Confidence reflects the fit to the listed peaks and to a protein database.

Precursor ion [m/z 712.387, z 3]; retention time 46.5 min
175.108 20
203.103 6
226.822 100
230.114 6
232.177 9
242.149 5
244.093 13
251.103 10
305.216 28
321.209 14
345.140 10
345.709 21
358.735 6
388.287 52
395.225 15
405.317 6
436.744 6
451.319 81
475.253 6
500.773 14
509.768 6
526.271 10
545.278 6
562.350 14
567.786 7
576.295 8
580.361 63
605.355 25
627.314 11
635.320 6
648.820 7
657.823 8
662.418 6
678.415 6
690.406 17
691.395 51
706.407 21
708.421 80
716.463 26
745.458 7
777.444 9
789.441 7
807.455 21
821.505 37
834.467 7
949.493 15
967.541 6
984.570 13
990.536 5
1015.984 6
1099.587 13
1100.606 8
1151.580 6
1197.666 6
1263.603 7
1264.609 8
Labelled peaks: 451.319 (y1), 580.361 (y2), 708.421 (y3), 821.505 (y4), 984.570 (y5), 1099.587 (y6), 203.103 (b2), 807.455 (b5), 1151.580 (b8), 576.295 (b8++), 657.823 (b9++), 562.350 (y2-H2O), 690.406 (y3-H2O), 691.395 (y3-NH3), 345.709 (y3-H2O++), 967.541 (y5-NH3), 789.441 (b5-H2O), 395.225 (b5-H2O++), 567.786 (b8-NH3++), 648.820 (b9-H2O++), 175.108 (a2), 230.114 (internal TQ), 242.149 (internal IQ), 244.093 (internal QD), 345.140 (internal TQD), 605.355 (internal GDK[TMTpro]), 662.418 (internal K[TMTpro]TQ), 706.407 (internal TGDK[TMTpro]), 777.444 (internal DK[TMTpro]TQ), 305.216 (tag ion)
Call: TTGDK[TMTpro]TQDYIQEK[TMTpro]
Certainty: 99%
Other possibilities: none
Intensity explained: 63%; Cleavages seen: 8 of 12; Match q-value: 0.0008; From protein: RNA polymerase sigma-54 factor (rpoN, Q6MPK9); Position in protein: 311-323; Species: Bdellovibrio bacteriovorus; Observed mass: 2134.139 Da

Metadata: The digesting enzyme was trypsin. Acquired on Orbitrap Fusion Lumos.